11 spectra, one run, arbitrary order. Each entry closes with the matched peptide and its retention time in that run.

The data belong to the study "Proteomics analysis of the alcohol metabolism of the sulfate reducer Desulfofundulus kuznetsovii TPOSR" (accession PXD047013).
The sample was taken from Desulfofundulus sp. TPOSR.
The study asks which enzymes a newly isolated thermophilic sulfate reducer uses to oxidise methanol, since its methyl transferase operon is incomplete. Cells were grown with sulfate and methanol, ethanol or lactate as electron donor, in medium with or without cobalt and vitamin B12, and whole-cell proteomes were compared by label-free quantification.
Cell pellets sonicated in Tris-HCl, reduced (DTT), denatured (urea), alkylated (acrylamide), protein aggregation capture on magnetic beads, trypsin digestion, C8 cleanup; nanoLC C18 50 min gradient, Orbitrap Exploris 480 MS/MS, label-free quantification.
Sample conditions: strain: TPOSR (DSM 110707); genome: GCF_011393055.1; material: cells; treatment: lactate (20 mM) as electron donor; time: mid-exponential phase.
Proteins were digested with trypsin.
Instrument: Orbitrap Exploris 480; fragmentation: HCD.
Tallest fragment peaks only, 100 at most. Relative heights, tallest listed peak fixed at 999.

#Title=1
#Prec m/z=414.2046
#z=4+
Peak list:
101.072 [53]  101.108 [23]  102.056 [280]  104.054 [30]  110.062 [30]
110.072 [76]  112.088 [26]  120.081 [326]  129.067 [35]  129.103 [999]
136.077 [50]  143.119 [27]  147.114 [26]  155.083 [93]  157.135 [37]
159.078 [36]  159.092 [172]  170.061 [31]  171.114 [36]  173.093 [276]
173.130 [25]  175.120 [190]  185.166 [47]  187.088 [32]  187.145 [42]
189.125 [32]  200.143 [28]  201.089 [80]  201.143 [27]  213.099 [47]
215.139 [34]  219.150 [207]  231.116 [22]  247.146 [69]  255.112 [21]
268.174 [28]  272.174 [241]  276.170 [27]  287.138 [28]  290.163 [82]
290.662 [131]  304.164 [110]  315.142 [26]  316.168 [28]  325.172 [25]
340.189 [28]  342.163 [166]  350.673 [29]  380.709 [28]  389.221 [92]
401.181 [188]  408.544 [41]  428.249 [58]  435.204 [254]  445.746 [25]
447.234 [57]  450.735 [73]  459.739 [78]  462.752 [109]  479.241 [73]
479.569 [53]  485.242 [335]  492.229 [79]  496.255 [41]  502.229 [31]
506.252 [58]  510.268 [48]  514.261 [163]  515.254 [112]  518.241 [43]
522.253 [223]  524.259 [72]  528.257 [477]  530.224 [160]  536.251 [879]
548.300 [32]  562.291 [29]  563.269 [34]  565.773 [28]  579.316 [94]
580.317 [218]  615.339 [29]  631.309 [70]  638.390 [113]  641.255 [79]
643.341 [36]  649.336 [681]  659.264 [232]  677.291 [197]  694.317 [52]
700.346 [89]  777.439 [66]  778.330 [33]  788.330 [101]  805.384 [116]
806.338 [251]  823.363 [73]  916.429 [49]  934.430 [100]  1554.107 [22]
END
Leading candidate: AEDREEFKLTMER (high)
Marked peaks:
y1+: 175.120
y2+: 304.164
y3+: 435.204
y4+: 536.251
y5+: 649.336
y5++: 325.172
y6+: 777.439
y6++: 389.221
y7++: 462.752
y11+++: 485.242
y12+++: 528.257
b2+: 201.089
y2-NH3+: 287.138
y4-H2O+: 518.241
y5-H2O++: 316.168
y6-NH3++: 380.709
a2+: 173.093
EDR internal: 401.181
EDRE internal: 530.224
imm. K: 101.108
imm. E: 102.056
imm. M: 104.054
imm. R-NH3: 112.088
imm. F: 120.081
Elution time: 19.7 minutes

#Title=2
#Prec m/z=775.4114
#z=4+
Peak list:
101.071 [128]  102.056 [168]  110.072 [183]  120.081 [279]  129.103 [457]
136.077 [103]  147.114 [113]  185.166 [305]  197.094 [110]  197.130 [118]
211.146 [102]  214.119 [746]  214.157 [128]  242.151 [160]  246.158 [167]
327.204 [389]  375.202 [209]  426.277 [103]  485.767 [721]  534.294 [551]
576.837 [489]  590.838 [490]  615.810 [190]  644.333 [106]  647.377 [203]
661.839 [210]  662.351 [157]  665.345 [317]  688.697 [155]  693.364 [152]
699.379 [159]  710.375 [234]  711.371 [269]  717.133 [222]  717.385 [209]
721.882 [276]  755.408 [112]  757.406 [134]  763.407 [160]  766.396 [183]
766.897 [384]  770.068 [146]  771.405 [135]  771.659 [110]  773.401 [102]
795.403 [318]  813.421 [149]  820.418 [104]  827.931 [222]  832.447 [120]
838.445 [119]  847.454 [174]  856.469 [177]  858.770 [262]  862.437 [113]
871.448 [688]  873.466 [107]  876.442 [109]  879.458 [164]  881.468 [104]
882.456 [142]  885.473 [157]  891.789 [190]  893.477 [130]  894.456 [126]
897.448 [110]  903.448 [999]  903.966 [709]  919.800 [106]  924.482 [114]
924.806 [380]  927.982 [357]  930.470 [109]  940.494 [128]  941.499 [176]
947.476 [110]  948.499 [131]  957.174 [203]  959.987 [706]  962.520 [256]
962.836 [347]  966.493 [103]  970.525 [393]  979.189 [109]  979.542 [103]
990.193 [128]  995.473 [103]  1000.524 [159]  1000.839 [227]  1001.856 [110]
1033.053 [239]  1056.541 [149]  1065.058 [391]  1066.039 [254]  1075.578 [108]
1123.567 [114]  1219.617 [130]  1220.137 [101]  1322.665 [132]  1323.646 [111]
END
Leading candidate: VNIVVHGHNPLLSEM[+15.9949]IVAAARELEDEAR (high)
Marked peaks:
y2+: 246.158
y3+: 375.202
y11++: 615.810
y12++: 665.345
y13++: 721.882
y14++: 795.403
y16++: 903.448
y17++: 959.987
y19++: 1065.058
y19+++: 710.375
y23+++: 858.770
y24+++: 891.789
y25+++: 924.806
y26+++: 962.520
y27+++: 1000.524
b2+: 214.119
b3+: 327.204
b4+: 426.277
b8+: 856.469
b9+: 970.525
b9++: 485.767
b10++: 534.294
b11++: 590.838
b12++: 647.377
b14++: 755.408
b16++: 885.473
y14-CH4SO++: 763.407
y16-CH4SO++: 871.448
y17-CH4SO++: 927.982
y19-NH3++: 1056.541
b2-NH3+: 197.094
b15-NH3++: 820.418
b20-NH3++: 1033.053
PL internal: 211.146
VAA internal: 242.151
imm. E: 102.056
imm. H: 110.072
Elution time: 38.3 minutes

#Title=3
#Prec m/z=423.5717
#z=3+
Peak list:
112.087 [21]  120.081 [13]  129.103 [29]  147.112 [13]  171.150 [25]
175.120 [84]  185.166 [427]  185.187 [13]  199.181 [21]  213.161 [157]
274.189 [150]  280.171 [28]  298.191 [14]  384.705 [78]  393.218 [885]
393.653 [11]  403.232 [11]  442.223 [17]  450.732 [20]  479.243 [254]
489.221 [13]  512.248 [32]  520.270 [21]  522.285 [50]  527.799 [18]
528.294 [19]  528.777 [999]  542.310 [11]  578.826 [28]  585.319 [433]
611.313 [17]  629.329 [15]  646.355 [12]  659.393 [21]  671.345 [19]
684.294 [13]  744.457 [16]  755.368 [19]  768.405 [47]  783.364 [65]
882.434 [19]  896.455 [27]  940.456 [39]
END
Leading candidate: VLVGDPEREVR (high)
Marked peaks:
y1+: 175.120
y2+: 274.189
y3+: 403.232
y4++: 280.171
y6++: 393.218
y7++: 450.732
y8++: 479.243
y9++: 528.777
y10++: 585.319
b2+: 213.161
y4-NH3+: 542.310
y5-NH3+: 671.345
y6-NH3+: 768.405
y6-NH3++: 384.705
y7-NH3++: 442.223
y8-NH3+: 940.456
y9-NH3++: 520.270
a2+: 185.166
PERE internal: 512.248
PEREV internal: 611.313
imm. R-NH3: 112.087
Elution time: 15.8 minutes

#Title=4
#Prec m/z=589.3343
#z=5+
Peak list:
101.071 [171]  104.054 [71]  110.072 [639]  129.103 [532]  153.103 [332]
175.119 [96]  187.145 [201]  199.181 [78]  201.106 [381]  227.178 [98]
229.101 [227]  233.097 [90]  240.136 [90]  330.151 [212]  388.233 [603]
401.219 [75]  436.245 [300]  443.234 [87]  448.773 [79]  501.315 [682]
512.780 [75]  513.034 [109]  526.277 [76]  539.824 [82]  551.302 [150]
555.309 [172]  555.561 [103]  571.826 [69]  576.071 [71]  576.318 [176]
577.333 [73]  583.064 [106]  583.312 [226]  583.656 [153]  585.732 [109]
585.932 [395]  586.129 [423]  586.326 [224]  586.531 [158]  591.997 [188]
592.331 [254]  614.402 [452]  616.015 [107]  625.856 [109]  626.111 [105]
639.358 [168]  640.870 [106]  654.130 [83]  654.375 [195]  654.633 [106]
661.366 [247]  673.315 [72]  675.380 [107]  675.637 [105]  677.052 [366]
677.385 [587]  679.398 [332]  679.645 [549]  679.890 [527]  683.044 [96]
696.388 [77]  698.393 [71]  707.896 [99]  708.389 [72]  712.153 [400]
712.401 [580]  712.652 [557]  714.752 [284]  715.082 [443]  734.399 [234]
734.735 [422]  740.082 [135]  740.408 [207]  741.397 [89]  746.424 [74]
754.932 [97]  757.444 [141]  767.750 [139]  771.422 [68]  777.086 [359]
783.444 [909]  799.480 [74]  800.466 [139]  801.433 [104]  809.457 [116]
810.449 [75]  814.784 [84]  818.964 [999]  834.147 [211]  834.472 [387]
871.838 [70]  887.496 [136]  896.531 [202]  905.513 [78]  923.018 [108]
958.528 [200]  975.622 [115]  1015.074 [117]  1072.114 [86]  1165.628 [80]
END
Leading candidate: PMTITEKILAAHAGLDRVEPGQLINVR (high)
Marked peaks:
y1+: 175.119
y3+: 388.233
y4+: 501.315
y5+: 614.402
y7+: 799.480
y8+: 896.531
y8++: 448.773
y11++: 640.870
y12++: 698.393
y13++: 754.932
y14++: 783.444
y15++: 818.964
y16++: 887.496
y16+++: 591.997
y17++: 923.018
y18++: 958.528
y18+++: 639.358
y19++: 1015.074
y19+++: 677.052
y20+++: 714.752
y21+++: 757.444
y22+++: 800.466
y23+++: 834.147
y24+++: 871.838
y25+++: 905.513
b2+: 229.101
b3+: 330.151
b4+: 443.234
b6+: 673.315
b7+: 801.433
b7++: 401.219
b12+++: 436.245
b19+++: 683.044
b21+++: 734.399
b22+++: 777.086
b23+++: 814.784
y13-NH3++: 746.424
y15-NH3++: 810.449
b5-H2O+: 526.277
a2+: 201.106
parent-H2O^5: 585.732
parent-NH3^5: 585.932
IL-CO internal: 199.181
IL internal: 227.178
MT internal: 233.097
imm. Q: 101.071
imm. M: 104.054
imm. H: 110.072
parent-NH3^5 isotope: 586.129
parent-NH3^5 2nd isotope: 586.326
parent-NH3^5 3rd isotope: 586.531
y16+++ isotope: 592.331
y19+++ isotope: 677.385
y20+++ isotope: 715.082
b21+++ isotope: 734.735
Elution time: 33.8 minutes

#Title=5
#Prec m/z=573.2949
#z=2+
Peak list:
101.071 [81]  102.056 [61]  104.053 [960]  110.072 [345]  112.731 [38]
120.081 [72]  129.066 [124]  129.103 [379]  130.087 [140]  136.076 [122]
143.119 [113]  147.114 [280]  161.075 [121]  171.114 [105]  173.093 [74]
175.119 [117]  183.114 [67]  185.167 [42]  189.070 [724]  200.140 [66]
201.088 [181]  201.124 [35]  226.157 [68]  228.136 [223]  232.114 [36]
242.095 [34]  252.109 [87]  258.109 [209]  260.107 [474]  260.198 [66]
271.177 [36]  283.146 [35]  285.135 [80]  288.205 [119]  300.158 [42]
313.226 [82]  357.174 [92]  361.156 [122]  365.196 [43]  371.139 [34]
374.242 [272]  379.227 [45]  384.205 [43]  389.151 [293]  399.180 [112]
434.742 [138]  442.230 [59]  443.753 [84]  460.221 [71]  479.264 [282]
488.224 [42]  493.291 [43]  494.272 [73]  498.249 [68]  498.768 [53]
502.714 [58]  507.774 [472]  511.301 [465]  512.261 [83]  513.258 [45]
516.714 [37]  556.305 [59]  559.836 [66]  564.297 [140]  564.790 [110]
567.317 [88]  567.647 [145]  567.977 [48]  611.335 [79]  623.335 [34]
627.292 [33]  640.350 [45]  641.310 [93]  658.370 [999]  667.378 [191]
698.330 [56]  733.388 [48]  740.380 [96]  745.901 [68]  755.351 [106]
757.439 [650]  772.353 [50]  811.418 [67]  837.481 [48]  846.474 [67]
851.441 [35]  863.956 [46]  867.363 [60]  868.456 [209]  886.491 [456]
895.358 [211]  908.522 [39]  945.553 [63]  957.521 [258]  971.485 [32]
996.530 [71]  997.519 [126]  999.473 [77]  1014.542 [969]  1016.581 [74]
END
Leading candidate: MGAEVFHNLK (high)
Marked peaks:
y1+: 147.114
y2+: 260.198
y3+: 374.242
y4+: 511.301
y5+: 658.370
y6+: 757.439
y6++: 379.227
y7+: 886.491
y8+: 957.521
y8++: 479.264
y9+: 1014.542
y9++: 507.774
b2+: 189.070
b3+: 260.107
b4+: 389.151
b5+: 488.224
b7+: 772.353
b9+: 999.473
y1-H2O+: 129.103
y1-NH3+: 130.087
y4-H2O+: 493.291
y4-NH3+: 494.272
y7-H2O++: 434.742
y9-H2O+: 996.530
y9-NH3+: 997.519
y9-H2O++: 498.768
b3-H2O+: 242.095
b4-H2O+: 371.139
a2+: 161.075
a3+: 232.114
a4+: 361.156
a9+: 971.485
GA-CO internal: 101.071
GA internal: 129.066
AE-CO internal: 173.093
NL-CO internal: 200.140
AE internal: 201.088
NL internal: 228.136
HN internal: 252.109
GAE internal: 258.109
FH internal: 285.135
AEV internal: 300.158
HNL internal: 365.196
VFH internal: 384.205
FHN internal: 399.180
VFHN internal: 498.249
FHNL internal: 512.261
imm. E: 102.056
imm. M: 104.053
imm. H: 110.072
imm. F: 120.081
Elution time: 19.8 minutes

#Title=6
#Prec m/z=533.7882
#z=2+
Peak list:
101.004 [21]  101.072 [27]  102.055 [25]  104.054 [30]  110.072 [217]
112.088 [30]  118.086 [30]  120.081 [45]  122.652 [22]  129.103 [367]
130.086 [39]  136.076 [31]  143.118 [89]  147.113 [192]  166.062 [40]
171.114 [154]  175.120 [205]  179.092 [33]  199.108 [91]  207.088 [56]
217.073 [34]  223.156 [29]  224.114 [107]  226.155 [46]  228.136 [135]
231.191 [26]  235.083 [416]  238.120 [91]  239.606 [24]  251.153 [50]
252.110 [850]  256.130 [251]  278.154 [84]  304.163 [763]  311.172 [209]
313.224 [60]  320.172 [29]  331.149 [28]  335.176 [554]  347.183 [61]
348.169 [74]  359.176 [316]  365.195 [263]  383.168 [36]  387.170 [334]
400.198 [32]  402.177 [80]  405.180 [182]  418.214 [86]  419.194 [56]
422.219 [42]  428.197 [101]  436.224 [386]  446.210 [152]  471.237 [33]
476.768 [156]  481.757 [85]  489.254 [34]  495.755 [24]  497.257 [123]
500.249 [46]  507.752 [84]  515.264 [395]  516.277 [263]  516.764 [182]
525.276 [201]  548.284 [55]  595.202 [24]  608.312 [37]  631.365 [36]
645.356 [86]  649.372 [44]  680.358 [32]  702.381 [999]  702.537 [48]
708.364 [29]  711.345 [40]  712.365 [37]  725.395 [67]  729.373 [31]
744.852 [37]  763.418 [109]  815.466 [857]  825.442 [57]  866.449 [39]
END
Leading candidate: NHLGLIDER (high)
Marked peaks:
y1+: 175.120
y2+: 304.163
y3+: 419.194
y5+: 645.356
y6+: 702.381
y7+: 815.466
y8++: 476.768
b2+: 252.110
b3+: 365.195
b4+: 422.219
b7+: 763.418
b2-NH3+: 235.083
b3-H2O+: 347.183
b3-NH3+: 348.169
b6-NH3+: 631.365
a2+: 224.114
parent-NH3++: 525.276
LG-CO internal: 143.118
LG internal: 171.114
HL-CO internal: 223.156
HL internal: 251.153
imm. E: 102.055
imm. H: 110.072
imm. R-NH3: 112.088
Elution time: 17.8 minutes

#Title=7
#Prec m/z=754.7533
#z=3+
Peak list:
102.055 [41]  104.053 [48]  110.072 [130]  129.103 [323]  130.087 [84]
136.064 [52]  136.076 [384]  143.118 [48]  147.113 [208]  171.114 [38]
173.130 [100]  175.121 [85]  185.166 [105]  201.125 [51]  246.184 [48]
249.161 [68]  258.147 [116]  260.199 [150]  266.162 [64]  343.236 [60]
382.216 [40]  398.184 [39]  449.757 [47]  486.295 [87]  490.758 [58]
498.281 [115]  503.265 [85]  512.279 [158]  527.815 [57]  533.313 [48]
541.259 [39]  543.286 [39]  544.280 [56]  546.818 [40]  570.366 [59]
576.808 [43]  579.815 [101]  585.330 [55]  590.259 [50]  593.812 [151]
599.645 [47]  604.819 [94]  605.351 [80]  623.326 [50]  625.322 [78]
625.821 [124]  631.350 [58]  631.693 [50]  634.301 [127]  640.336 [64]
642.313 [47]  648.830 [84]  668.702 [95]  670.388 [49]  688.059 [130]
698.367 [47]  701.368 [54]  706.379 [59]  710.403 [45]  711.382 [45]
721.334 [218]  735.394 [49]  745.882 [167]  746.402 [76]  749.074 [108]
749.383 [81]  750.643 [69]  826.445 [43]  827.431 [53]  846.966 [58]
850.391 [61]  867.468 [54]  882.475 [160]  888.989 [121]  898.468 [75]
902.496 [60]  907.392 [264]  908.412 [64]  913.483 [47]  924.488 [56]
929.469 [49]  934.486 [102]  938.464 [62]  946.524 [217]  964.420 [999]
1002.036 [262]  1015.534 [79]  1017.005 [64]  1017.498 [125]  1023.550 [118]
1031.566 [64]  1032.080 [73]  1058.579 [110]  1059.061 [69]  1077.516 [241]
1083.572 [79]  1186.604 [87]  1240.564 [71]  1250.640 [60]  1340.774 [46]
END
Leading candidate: SLGIKASHEGIDAVLREPEIK (high)
Marked peaks:
y1+: 147.113
y2+: 260.199
y4+: 486.295
y9++: 527.815
y10++: 585.330
y12++: 670.388
y15++: 846.966
y16++: 882.475
y17++: 946.524
y19++: 1031.566
b2+: 201.125
b3+: 258.147
b6+: 570.366
b10++: 490.758
b12++: 604.819
b13++: 640.336
b15++: 746.402
b17++: 888.989
b19++: 1002.036
b20++: 1058.579
y1-H2O+: 129.103
y1-NH3+: 130.087
y10-NH3++: 576.808
a2+: 173.130
parent-NH3+++: 749.074
imm. E: 102.055
imm. H: 110.072
Elution time: 25.6 minutes

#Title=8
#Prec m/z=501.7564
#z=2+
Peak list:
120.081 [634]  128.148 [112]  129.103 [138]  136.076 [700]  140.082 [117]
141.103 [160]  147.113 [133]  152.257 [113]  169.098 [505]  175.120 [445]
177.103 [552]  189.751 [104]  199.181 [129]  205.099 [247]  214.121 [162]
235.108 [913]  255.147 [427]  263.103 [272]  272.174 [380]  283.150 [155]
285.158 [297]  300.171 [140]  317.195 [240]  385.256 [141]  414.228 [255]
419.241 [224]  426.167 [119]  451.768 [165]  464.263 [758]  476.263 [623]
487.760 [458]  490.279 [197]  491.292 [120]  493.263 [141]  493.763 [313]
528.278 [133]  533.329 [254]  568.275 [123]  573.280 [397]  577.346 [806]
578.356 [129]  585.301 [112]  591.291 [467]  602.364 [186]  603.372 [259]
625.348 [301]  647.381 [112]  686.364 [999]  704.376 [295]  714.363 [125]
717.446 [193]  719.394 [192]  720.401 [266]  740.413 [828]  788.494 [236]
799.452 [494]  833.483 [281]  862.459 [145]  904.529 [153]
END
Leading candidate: DFYLFAAR (high)
Marked peaks:
y1+: 175.120
y3+: 317.195
y4+: 464.263
y5+: 577.346
y6+: 740.413
b2+: 263.103
b3+: 426.167
y3-NH3+: 300.171
a2+: 235.108
imm. F: 120.081
imm. Y: 136.076
Elution time: 37.2 minutes

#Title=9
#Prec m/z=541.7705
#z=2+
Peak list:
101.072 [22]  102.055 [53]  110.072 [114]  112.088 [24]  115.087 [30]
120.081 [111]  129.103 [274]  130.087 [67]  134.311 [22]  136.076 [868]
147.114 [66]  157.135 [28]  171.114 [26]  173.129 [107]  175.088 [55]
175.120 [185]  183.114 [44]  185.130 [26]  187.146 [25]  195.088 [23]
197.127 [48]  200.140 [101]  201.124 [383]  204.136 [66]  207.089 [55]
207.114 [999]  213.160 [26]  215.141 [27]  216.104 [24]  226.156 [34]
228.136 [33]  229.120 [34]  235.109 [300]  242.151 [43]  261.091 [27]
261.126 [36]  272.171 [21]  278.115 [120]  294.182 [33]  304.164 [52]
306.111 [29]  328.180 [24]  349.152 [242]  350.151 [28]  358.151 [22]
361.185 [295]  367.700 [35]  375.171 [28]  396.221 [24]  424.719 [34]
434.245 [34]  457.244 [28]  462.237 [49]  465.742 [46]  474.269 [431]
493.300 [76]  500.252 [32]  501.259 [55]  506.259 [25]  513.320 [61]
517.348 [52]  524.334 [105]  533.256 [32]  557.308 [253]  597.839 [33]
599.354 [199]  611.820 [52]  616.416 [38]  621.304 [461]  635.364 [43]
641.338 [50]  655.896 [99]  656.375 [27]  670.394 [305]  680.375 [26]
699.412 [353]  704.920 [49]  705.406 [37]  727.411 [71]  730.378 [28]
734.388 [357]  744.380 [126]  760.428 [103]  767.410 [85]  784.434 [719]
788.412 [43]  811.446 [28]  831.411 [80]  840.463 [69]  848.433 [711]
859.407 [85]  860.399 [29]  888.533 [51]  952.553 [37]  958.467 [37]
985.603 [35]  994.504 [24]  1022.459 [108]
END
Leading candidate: AYNLM[+15.9949]IGER (high)
Marked peaks:
y1+: 175.120
y2+: 304.164
y3+: 361.185
y4+: 474.269
y5+: 621.304
y6+: 734.388
y6++: 367.700
y7+: 848.433
y7++: 424.719
b2+: 235.109
b3+: 349.152
b4+: 462.237
y4-NH3+: 457.244
y5-CH4SO+: 557.308
y6-CH4SO+: 670.394
y7-CH4SO+: 784.434
y7-NH3+: 831.411
a2+: 207.114
a4+: 434.245
parent-NH3++: 533.256
IG internal: 171.114
NL-CO internal: 200.140
NL internal: 228.136
LM[+15.9949] internal: 261.126
YN internal: 278.115
NLM[+15.9949] internal: 375.171
imm. E: 102.055
imm. R-NH3: 112.088
imm. Y: 136.076
Elution time: 22.1 minutes

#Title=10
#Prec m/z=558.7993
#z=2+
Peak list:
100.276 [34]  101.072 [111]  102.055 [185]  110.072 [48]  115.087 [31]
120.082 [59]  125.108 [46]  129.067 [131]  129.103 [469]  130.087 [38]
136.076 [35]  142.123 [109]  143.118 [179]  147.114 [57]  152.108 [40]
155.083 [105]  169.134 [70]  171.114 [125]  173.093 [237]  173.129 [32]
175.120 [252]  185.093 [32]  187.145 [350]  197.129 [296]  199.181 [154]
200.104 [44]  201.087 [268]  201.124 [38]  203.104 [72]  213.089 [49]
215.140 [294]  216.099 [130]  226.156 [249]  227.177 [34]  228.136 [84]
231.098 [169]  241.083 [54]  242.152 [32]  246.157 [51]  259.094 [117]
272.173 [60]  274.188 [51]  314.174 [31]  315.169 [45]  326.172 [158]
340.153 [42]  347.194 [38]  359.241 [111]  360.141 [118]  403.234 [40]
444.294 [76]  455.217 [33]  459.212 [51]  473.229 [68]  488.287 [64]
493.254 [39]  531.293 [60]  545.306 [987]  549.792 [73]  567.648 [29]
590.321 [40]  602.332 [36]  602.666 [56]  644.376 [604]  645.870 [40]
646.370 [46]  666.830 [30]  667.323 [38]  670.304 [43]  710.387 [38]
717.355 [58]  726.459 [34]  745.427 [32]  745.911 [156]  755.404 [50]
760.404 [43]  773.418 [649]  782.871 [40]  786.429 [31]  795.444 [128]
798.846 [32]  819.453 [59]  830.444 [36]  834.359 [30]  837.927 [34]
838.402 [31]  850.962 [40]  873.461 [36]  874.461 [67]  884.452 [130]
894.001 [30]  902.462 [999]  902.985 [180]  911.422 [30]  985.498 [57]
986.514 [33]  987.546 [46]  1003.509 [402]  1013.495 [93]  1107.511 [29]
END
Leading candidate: LTEEVGELAR (high)
Marked peaks:
y1+: 175.120
y2+: 246.157
y3+: 359.241
y4+: 488.287
y5+: 545.306
y6+: 644.376
y7+: 773.418
y8+: 902.462
y9+: 1003.509
b2+: 215.140
b4+: 473.229
y6-NH3++: 314.174
y7-H2O+: 755.404
y8-H2O+: 884.452
y9-H2O+: 985.498
y9-H2O++: 493.254
b2-H2O+: 197.129
b3-H2O+: 326.172
b4-H2O+: 455.217
a2+: 187.145
parent-H2O++: 549.792
TE-CO internal: 203.104
TE-H2O internal: 213.089
TE internal: 231.098
EE-H2O internal: 241.083
EE internal: 259.094
TEE internal: 360.141
TEEV internal: 459.212
imm. E: 102.055
Elution time: 20.2 minutes

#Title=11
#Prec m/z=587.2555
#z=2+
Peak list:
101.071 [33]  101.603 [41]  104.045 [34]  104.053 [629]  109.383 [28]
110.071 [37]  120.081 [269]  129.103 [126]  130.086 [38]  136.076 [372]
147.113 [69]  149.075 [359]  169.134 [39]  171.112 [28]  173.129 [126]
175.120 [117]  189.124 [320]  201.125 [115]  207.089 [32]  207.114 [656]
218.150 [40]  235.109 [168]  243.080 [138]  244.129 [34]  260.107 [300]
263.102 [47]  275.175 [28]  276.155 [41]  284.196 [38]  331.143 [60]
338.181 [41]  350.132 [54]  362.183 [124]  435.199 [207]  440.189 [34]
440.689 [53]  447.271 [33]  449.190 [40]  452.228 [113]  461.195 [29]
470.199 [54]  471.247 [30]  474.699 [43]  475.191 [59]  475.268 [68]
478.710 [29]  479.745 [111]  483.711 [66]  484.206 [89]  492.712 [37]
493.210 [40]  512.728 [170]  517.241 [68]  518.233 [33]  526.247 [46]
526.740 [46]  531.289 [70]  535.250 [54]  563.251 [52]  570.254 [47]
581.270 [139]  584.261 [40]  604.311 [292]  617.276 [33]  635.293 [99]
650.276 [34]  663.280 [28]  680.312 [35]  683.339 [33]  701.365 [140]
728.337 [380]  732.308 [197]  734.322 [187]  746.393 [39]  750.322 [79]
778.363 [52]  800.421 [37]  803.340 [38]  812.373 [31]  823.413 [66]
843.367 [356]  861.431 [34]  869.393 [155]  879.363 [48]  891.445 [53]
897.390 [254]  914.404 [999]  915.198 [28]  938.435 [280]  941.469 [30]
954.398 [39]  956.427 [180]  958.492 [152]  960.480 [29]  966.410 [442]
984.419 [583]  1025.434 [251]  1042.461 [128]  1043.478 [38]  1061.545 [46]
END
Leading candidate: MQADFENYR (high)
Marked peaks:
y1+: 175.120
y2+: 338.181
y3+: 452.228
y4+: 581.270
y5+: 728.337
y6+: 843.367
y7+: 914.404
y8+: 1042.461
b2+: 260.107
b3+: 331.143
y3-NH3+: 435.199
y7-NH3++: 449.190
y8-NH3+: 1025.434
y8-H2O++: 512.728
b2-NH3+: 243.080
DF-CO internal: 235.109
DF internal: 263.102
imm. Q: 101.071
imm. M: 104.053
imm. F: 120.081
imm. Y: 136.076
Elution time: 21.6 minutes